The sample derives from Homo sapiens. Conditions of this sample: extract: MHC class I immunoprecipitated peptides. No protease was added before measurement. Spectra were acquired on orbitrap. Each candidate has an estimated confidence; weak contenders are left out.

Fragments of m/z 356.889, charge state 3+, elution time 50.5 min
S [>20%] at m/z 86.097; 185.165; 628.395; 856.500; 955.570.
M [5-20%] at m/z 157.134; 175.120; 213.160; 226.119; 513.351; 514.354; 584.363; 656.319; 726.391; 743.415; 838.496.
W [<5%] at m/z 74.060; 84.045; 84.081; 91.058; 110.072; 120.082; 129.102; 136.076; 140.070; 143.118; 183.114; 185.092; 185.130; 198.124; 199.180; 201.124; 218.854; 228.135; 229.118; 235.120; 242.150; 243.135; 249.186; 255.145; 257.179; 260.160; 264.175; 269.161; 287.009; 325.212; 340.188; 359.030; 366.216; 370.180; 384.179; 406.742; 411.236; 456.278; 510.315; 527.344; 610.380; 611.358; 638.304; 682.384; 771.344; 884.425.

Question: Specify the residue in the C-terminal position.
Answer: Arginine, i.e. R.

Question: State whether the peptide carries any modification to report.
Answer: No, there is none to report.

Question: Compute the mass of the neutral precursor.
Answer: The m/z less the proton mass (1.00728), all multiplied by 3, is 1067.645 Da.

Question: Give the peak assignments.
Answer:
175.120,y1 +R
527.344,y4 +PRV
264.175,y4^2
628.395,y5 +T
743.415,y6 +D
856.500,y7 +I
955.570,y8 +V
213.160,b2 +LV
510.315,y4-17
610.380,y5-18
611.358,y5-17
726.391,y6-17
838.496,y7-18
185.165,a2
201.124,int(ID-28)
229.118,int(ID)
74.060,imm. T
86.097,imm. L/I

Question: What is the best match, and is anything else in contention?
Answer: LVIDTPRVR
Reliability: very strong

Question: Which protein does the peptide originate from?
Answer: Chromodomain-helicase-DNA-binding protein 7 (CHD7, Q9P2D1), residues 1551 to 1559 (shared; other genes: 1).

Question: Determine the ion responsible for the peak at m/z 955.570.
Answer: m/z 955.570 is identified as y8, representing the last 8 residues (VIDTPRVR), charge 1+.